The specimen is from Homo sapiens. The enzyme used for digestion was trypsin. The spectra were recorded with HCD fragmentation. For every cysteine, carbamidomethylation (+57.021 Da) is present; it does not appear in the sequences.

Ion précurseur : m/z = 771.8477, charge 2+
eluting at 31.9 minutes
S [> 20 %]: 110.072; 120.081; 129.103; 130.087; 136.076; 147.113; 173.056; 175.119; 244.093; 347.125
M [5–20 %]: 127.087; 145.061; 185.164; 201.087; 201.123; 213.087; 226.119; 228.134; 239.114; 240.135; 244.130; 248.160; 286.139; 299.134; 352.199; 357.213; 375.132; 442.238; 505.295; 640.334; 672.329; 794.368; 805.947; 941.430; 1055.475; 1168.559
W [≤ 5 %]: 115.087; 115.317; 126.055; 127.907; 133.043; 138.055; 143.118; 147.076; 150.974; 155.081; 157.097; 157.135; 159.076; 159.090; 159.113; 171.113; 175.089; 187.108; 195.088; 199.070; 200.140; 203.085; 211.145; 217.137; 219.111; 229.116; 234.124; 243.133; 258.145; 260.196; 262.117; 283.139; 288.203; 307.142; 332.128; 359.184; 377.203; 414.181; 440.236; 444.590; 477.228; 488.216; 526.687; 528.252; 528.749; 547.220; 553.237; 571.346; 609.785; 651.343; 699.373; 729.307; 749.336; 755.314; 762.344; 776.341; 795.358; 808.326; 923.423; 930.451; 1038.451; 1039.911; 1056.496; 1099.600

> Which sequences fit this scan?
1. (carb)-EAMLNFCEKETK: 99%

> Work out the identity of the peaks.
  244.093 b2
  173.056 b1
  129.103 y1-18
  120.081 imm. F
  147.113 y1
  130.087 y1-17
  375.132 b3
  1055.475 y8
  1168.559 y9
  248.160 y2
  145.061 a1
  941.430 y7
  228.134 LN internal
  505.295 y4
  794.368 y6
  240.135 EK-18 internal
  175.089 AM-28 internal
  258.145 EK internal
  1038.451 y8-17
  133.043 imm. C(cam)
  234.124 NF-28 internal
  377.203 y3
  749.336 b6
  262.117 NF internal
  547.220 CEKE internal
  528.749 y8^2+i
  923.423 y7-18
  203.085 AM internal
  528.252 y8^2
  200.140 LN-28 internal
  488.216 b4

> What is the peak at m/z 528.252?
The ion y8^2 accounts for m/z 528.252: the last 8 residues (NFCEKETK), charge 2+.

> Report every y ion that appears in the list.
y1, y2, y3, y4, y6, y7, y8 and y9.

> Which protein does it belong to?
Leiomodin-1 (LMOD1, P29536), residues 66 to 77.